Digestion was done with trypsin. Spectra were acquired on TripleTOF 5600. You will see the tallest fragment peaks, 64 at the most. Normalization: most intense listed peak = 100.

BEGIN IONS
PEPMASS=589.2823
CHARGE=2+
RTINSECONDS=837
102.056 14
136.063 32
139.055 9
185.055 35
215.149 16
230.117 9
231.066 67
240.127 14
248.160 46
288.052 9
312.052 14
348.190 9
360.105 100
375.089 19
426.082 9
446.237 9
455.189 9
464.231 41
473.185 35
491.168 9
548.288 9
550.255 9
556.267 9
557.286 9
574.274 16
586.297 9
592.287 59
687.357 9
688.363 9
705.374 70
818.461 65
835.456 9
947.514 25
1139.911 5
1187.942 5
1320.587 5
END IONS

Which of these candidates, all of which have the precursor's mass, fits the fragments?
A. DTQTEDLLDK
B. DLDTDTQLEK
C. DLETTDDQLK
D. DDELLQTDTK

DDELLQTDTK, choice D.

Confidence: very strong
Assigned peaks:
y2	248.160
y4	464.231
y5	592.287
y6	705.374
y7	818.461
y8	947.514
b2	231.066
b3	360.105
b4	473.185
y5-H2O	574.274
y6-H2O	687.357
y6-NH3	688.363
imm. E	102.056